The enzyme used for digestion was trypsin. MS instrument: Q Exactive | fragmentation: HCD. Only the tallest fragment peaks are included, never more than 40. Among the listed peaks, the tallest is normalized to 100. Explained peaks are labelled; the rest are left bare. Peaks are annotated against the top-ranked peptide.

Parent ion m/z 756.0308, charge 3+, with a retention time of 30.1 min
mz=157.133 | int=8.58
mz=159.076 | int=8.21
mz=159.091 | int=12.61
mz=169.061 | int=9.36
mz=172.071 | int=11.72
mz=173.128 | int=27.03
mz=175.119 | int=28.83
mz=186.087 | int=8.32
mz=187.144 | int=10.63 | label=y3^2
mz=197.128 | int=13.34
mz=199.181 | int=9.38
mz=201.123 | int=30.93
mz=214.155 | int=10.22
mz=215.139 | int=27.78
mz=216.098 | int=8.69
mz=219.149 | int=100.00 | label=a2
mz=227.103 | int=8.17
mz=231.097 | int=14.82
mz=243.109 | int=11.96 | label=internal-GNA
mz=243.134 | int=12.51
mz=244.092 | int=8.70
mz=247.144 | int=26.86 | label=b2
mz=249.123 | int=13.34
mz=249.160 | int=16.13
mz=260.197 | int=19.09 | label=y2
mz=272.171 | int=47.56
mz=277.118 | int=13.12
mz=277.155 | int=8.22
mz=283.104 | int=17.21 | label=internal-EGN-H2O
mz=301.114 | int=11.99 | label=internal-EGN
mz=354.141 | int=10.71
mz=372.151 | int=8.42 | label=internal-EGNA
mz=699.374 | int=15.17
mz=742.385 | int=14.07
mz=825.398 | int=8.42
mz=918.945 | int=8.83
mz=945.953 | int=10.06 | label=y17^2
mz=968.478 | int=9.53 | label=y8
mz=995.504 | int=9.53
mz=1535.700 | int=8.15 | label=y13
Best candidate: VFEGNALTAEEHYDDAMLIK - 90%
Calculated monoisotopic mass: 2265.0623 Da; Matched intensity: 36%; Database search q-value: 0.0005; Protein match: Beta-galactosidase (CGS58_07640, A0A2A7APR6); Precursor neutral mass: 2265.071 Da; Stretches of unproven order: V1-F2, G4-L7, T8-H12, Y13-M17, I19-K20